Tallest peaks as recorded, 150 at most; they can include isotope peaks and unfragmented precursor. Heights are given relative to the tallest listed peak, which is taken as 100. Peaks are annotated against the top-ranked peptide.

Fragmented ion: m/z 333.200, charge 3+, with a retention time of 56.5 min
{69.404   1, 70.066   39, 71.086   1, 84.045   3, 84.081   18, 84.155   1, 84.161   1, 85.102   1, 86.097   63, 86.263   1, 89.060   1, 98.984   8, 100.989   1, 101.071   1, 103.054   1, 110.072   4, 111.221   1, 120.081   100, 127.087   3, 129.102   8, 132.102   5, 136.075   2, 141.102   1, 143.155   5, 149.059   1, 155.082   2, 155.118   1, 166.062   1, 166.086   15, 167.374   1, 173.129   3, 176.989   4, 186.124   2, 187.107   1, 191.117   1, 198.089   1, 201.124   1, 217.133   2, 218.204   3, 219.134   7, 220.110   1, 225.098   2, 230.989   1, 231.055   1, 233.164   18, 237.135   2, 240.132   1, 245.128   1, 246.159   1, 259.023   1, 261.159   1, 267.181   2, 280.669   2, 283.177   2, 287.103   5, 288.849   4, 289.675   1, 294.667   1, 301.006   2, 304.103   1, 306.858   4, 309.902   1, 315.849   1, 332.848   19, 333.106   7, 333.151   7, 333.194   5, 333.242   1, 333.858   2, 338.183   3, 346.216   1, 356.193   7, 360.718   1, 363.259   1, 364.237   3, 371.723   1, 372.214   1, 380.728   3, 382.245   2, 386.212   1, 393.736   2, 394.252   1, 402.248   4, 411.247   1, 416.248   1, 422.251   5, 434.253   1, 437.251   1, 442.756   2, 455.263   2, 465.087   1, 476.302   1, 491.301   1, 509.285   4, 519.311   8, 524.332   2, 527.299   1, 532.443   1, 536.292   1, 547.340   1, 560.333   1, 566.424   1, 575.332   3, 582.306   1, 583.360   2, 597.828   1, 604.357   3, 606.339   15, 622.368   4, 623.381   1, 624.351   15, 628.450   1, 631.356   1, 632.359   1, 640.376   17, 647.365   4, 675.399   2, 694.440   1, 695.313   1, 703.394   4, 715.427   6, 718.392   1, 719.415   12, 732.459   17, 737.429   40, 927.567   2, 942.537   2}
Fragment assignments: 132.102 y1, 219.134 y2, 356.193 y3, 455.263 y4, 583.360 y5, 640.376 y6, 737.429 y7, 442.756 y8^2+, 261.159 b2, 201.124 y2-18, 338.183 y3-18, 437.251 y4-18, 283.177 y5-18^2+, 622.368 y6-18, 719.415 y7-18, 233.164 a2, 127.087 internal PG-28, 155.082 internal PG, 186.124 internal GK, 217.133 internal FP-28, 225.098 internal HS, 237.135 internal VH, 245.128 internal FP, 382.245 internal PGKV, 422.251 internal GKVH, 606.339 internal PGKVHS, 70.066 imm(P), 84.081 imm(K-17), 86.097 imm(L/I), 110.072 imm(H), 120.081 imm(F)
Candidate peptides:
  LFPGKVHSL (99%)
Modified residues: none; Molecular formula: C48H76N12O11; Share of listed intensity explained: 61%; Backbone bonds with an ion: 8 of 8; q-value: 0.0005; Protein's organism: Homo sapiens

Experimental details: Sample organism: Homo sapiens. Sample details: extract: MHC class I immunoprecipitated peptides. These peptides were analyzed without prior protease digestion. The instrument in this experiment was orbitrap.